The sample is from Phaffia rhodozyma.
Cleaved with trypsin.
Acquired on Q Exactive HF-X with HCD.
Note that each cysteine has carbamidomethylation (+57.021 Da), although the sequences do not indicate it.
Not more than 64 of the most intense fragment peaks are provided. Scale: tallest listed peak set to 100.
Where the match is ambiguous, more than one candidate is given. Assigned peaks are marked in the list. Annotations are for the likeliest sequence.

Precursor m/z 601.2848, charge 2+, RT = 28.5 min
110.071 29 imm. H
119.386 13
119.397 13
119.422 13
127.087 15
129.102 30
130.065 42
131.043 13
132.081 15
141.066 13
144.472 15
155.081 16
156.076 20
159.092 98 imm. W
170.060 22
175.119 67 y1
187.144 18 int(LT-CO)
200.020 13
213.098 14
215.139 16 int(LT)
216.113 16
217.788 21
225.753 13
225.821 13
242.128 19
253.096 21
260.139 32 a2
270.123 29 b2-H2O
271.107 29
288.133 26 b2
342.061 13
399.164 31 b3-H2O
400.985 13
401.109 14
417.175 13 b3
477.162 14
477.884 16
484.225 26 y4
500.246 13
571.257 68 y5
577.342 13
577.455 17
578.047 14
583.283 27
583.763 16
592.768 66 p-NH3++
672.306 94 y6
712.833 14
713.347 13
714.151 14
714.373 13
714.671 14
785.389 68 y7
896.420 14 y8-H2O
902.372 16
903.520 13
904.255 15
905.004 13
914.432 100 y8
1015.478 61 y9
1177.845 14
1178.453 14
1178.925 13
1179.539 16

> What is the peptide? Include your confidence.
WTELTSGHDR
Probability correct: 99%

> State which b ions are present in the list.
b2 and b3.

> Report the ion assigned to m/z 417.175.
m/z 417.175, ion b3, the first 3 residues (WTE), charge 1+.

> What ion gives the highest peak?
The ion observed at m/z 914.432 is y8. It represents the last 8 residues (ELTSGHDR), charge 1+.